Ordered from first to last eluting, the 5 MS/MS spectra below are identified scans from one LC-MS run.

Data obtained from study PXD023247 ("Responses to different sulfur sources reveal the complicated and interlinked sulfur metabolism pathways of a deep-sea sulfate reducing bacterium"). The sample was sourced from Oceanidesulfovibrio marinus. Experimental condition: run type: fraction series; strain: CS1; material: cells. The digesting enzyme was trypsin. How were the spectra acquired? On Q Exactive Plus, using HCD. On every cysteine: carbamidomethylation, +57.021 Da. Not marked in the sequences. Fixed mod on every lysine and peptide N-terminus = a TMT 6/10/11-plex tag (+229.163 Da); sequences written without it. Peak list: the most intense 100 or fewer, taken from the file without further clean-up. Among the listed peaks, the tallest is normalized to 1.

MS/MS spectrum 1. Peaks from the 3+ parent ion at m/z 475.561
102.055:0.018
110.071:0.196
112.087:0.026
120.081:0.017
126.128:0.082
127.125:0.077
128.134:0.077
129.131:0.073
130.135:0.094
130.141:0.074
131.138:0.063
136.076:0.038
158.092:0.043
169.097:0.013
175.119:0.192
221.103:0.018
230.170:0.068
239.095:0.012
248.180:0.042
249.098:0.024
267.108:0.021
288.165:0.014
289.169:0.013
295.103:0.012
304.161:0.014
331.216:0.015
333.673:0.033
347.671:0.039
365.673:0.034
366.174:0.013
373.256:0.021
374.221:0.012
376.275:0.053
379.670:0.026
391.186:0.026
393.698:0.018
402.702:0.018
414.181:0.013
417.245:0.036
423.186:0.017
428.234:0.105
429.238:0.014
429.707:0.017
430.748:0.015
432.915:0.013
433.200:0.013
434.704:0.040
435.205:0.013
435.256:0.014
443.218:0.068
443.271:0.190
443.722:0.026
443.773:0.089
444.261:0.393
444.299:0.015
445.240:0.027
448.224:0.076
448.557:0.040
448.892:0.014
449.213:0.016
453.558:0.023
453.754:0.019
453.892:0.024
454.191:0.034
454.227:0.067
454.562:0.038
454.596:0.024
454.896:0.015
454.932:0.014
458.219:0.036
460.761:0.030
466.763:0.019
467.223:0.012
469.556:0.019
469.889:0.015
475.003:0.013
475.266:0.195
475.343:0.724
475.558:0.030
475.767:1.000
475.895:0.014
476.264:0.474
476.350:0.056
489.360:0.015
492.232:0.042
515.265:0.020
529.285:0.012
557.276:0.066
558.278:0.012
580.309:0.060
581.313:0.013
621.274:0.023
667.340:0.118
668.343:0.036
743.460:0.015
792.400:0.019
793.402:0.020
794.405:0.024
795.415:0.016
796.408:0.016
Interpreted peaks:
102.055 → immonium E
110.071 → immonium H
112.087 → immonium R-17
126.128 → reporter
127.125 → reporter
128.134 → reporter
129.131 → reporter
130.135 → reporter
130.141 → reporter
131.138 → reporter
136.076 → immonium Y
158.092 → y1-17
175.119 → y1
230.170 → intact tag
304.161 → y2
379.670 → b4^2+
393.698 → y6-18^2+
402.702 → y6^2+
414.181 → b5-18^2+
417.245 → y3
423.186 → b5^2+
428.234 → b2-64
429.238 → b2-64 13C
454.227 → p-64^3+
454.562 → p-64^3+ 13C
454.896 → p-64^3+ 13C2
458.219 → y7-18^2+
467.223 → y7^2+
469.556 → p-18^3+
469.889 → p-18^3+ 13C
475.558 → p^3+
475.895 → p^3+ 13C
492.232 → b2
557.276 → b3-64
558.278 → b3-64 13C
580.309 → y4
581.313 → y4 13C
621.274 → b3
667.340 → y5
668.343 → y5 13C
First choice: M[Oxidation]DEHSYLER
P(correct): 0.99
Source protein: GAF domain-containing protein (DQK91_06340, A0A6P1ZLT8)
Location: 1-9
Stretches of unproven order: M1-D2

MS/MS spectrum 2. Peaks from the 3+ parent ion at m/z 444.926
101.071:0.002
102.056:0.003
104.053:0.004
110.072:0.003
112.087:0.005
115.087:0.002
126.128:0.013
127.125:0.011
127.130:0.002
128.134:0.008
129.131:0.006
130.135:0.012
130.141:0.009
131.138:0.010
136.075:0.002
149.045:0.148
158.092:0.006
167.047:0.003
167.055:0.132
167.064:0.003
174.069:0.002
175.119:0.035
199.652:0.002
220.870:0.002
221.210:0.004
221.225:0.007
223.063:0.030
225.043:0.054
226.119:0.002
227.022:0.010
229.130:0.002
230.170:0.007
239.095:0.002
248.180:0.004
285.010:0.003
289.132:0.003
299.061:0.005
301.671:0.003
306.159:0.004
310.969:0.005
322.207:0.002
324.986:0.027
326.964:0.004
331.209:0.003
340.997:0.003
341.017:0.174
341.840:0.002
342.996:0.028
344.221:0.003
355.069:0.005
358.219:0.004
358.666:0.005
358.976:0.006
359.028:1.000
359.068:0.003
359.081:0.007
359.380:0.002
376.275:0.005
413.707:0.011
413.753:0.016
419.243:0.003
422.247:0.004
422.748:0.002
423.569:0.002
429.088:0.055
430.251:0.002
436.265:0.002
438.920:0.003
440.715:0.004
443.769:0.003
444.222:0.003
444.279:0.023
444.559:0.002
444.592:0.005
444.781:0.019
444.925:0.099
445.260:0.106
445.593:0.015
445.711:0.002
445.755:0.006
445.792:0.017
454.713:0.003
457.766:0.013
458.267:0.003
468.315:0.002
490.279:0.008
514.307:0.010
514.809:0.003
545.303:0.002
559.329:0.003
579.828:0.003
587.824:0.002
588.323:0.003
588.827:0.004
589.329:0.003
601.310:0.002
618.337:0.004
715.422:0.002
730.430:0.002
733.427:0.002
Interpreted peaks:
101.071 → immonium Q
102.056 → immonium E
104.053 → immonium M
112.087 → immonium R-17
126.128 → reporter
127.125 → reporter
127.130 → reporter
128.134 → reporter
129.131 → reporter
130.135 → reporter
130.141 → reporter
131.138 → reporter
158.092 → y1-17
175.119 → y1
230.170 → intact tag
289.132 → y2-17
306.159 → y2
358.219 → b4^2+
419.243 → y3
422.247 → b5^2+
422.748 → b5^2+ 13C
438.920 → p-18^3+
444.925 → p^3+
445.260 → p^3+ 13C
445.593 → p^3+ 13C2
457.766 → b6^2+
458.267 → b6^2+ 13C
468.315 → b2-17
490.279 → y4
514.307 → b7^2+
514.809 → b7^2+ 13C
579.828 → b8^2+
601.310 → y5-17
618.337 → y5
715.422 → b4
First choice: RVTEQALMR
P(correct): 0.90
Stretches of unproven order: R1-E4

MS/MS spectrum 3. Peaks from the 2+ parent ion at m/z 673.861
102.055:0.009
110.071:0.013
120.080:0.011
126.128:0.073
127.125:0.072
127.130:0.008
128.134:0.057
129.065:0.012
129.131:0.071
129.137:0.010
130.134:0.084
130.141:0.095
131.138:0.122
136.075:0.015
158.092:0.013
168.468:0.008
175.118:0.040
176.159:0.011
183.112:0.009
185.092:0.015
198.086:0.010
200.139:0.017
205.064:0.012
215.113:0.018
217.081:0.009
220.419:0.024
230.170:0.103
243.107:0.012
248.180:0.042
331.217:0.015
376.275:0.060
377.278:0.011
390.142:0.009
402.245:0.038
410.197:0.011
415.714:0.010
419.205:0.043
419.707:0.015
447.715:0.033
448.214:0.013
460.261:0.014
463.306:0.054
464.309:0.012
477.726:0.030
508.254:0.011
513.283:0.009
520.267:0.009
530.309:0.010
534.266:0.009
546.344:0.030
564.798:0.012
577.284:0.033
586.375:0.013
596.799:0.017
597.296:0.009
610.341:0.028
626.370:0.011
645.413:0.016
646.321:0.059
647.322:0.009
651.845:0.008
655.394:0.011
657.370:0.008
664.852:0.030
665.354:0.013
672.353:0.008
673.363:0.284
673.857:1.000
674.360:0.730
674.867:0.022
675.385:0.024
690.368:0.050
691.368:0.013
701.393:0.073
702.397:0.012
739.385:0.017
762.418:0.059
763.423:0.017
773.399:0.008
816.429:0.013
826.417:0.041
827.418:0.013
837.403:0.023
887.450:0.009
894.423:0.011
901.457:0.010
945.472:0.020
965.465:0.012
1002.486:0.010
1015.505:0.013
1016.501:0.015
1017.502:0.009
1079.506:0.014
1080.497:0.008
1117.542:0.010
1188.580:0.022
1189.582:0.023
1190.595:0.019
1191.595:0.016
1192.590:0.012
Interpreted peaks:
102.055 → immonium E
126.128 → reporter
127.125 → reporter
127.130 → reporter
128.134 → reporter
129.131 → reporter
129.137 → reporter
130.134 → reporter
130.141 → reporter
131.138 → reporter
158.092 → y1-17
175.118 → y1
215.113 → y2-17
230.170 → intact tag
331.217 → b1
402.245 → y4
460.261 → b2
513.283 → b3-18
626.370 → y6-18
646.321 → b4
647.322 → b4 13C
664.852 → p-18^2+
665.354 → p-18^2+ 13C
673.857 → p^2+
674.360 → p^2+ 13C
674.867 → p^2+ 13C2
701.393 → y7
702.397 → y7 13C
816.429 → b6
887.450 → y9
945.472 → b7
1002.486 → b8
1016.501 → y10
1017.502 → y10 13C
First choice: TEADGLEGLGR
P(correct): 0.99
Source protein: HD domain-containing protein (DQK91_01920, A0A6P1ZL83)
Location: 131-141
Stretches of unproven order: A3-D4, G5-L6, L9-G10

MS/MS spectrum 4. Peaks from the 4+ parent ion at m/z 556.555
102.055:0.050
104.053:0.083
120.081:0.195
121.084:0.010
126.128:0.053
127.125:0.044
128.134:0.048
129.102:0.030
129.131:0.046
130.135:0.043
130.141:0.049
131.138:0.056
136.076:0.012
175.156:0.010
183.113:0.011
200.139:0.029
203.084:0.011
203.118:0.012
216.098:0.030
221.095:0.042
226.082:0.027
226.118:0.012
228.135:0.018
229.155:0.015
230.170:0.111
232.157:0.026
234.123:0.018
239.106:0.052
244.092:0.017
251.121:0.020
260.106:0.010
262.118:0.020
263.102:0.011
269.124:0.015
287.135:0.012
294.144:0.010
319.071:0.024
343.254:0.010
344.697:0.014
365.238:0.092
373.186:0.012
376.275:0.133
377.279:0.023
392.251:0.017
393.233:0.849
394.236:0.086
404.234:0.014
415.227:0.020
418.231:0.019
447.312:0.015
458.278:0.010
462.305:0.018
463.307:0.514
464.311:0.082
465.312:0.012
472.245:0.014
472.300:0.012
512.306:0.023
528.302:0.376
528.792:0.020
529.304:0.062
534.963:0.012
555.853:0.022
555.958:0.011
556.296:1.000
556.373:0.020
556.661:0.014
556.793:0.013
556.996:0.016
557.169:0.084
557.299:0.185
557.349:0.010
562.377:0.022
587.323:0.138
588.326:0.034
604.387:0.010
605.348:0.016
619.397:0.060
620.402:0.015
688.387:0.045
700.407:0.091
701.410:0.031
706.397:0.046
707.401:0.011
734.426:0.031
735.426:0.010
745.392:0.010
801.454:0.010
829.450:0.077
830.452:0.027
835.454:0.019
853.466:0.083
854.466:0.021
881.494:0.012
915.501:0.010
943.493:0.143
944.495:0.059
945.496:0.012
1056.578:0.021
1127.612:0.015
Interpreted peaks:
102.055 → immonium E
120.081 → immonium F
121.084 → immonium F 13C
126.128 → reporter
127.125 → reporter
128.134 → reporter
129.131 → reporter
130.135 → reporter
130.141 → reporter
131.138 → reporter
230.170 → intact tag
232.157 → y2^2+
269.124 → internal ATN-18
287.135 → internal ATN
343.254 → b1
376.275 → y1
377.279 → y1 13C
463.307 → y2
464.311 → y2 13C
465.312 → y2 13C2
472.300 → b2
562.377 → y3
587.323 → b3
588.326 → b3 13C
619.397 → y4
620.402 → y4 13C
700.407 → b4
701.410 → b4 13C
734.426 → y5
735.426 → y5 13C
801.454 → a5
829.450 → b5
830.452 → b5 13C
881.494 → y6
915.501 → a6
943.493 → b6
944.495 → b6 13C
945.496 → b6 13C2
1056.578 → b7
1127.612 → b8
First choice: LEDLENIATNFDGVSK
P(correct): 0.99
Source protein: Ribonuclease Y (rny, A0A6P1ZJR1)
Location: 445-460
Stretches of unproven order: T9-N10

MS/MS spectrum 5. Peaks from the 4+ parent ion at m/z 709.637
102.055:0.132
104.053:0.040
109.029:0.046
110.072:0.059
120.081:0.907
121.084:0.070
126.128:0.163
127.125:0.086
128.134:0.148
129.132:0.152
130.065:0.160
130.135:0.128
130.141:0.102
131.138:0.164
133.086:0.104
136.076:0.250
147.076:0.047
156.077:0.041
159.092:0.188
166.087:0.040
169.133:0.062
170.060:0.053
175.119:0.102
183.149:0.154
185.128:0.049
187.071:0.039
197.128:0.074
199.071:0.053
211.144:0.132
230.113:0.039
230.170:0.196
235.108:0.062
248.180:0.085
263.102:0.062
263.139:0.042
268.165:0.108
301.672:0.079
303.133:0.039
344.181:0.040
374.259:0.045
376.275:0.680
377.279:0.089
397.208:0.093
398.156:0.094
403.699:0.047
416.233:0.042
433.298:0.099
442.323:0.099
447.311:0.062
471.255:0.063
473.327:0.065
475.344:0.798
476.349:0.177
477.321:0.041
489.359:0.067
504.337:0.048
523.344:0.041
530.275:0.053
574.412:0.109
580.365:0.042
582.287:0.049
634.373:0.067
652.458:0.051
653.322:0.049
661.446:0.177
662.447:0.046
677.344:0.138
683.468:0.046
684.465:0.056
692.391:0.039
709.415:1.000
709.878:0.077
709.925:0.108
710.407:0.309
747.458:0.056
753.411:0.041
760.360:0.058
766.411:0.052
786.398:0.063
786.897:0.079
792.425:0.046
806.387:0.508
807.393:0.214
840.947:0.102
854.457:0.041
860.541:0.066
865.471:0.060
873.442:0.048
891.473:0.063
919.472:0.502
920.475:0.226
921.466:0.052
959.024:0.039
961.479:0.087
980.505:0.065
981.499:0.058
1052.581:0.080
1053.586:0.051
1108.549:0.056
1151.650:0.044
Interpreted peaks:
102.055 → immonium E
120.081 → immonium F
121.084 → immonium F 13C
126.128 → reporter
127.125 → reporter
128.134 → reporter
129.132 → reporter
130.135 → reporter
130.141 → reporter
131.138 → reporter
183.149 → internal LP-28
185.128 → internal AL
187.071 → internal GE
211.144 → internal LP
230.170 → intact tag
235.108 → internal DF-28
263.102 → internal DF
268.165 → internal PLG
376.275 → y1
377.279 → y1 13C
397.208 → internal PLGE
416.233 → b2
475.344 → y2
476.349 → y2 13C
530.275 → b3
574.412 → y3
582.287 → internal PLGEGQ
661.446 → y4
662.447 → y4 13C
677.344 → b4
806.387 → b5
807.393 → b5 13C
891.473 → a6
919.472 → b6
920.475 → b6 13C
959.024 → y16^2+
1052.581 → y7
1053.586 → y7 13C
1151.650 → y8
First choice: ADNFELPLGEGQALVDFESVVK
P(correct): 0.99
Source protein: Trigger factor (tig, A0A6P1ZGE1)
Location: 185-206
Stretches of unproven order: A1-D2, P7-L14, D16-E18